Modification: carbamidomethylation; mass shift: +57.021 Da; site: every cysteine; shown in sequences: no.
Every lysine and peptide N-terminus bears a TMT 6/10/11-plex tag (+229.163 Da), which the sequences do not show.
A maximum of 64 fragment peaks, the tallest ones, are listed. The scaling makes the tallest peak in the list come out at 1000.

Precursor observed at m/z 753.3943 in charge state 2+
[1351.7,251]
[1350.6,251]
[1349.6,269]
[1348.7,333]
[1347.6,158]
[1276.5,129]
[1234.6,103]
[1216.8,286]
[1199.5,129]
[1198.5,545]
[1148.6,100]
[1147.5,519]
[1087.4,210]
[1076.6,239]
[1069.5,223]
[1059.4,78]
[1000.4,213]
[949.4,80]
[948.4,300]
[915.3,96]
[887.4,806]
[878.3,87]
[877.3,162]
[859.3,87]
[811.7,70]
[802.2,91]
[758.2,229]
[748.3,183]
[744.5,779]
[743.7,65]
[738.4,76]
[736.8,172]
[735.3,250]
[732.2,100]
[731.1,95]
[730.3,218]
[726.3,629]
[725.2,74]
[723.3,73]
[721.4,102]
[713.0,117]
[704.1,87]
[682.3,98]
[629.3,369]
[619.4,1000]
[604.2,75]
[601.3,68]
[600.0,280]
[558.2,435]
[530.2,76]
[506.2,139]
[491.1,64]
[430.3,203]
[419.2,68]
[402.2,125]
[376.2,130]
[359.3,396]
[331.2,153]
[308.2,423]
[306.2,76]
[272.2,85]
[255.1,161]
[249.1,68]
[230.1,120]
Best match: EAQAEELSFPR (prob. 99%)
PTMs: only the fixed ones; Monoisotopic mass: 1504.7725 Da; Precursor mass error: +1.1 ppm; Cleavages seen: 9 of 10; Source protein: Pyruvate carboxylase, mitochondrial (PC, P11498); Location: 932-942; Protein's organism: Homo sapiens; Order not fixed by the main ion series: P10-R11
Matched peaks:
y2-NH3+ 255.1
y2+ 272.2
a1+ 331.2
b1+ 359.3
a2+ 402.2
y3+ 419.2
b2+ 430.3
y4+ 506.2
a3+ 530.2
b3+ 558.2
y5+ 619.4
b4+ 629.3
y6-H2O+ or a5+ 730.3
p-H2O++ 744.5
y6+ 748.3
b5+ 758.2
y7+ 877.3
y7+ isotope 878.3
b6+ 887.4
y8+ 948.4
y8+ isotope 949.4
b7+ 1000.4
b8-H2O+ 1069.5
y9+ 1076.6
b8+ 1087.4
y10+ 1147.5
y10+ isotope 1148.6
b9+ 1234.6

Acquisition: Sample species: Homo sapiens. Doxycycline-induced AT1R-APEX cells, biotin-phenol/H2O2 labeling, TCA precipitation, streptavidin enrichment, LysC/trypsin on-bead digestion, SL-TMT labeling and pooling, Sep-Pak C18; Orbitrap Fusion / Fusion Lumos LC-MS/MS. Recorded for this sample: material: cells (streptavidin-enriched proximity-labeled proteins); genotype: doxycycline-inducible AT1R-APEX overexpression; extract: biotin-streptavidin enrichment; method: TMT multiplexed labeling, Orbitrap. The protein sample was treated with trypsin for digestion. Which fragmentation method? CID. The fragment scans are low resolution (about ±0.5 m/z).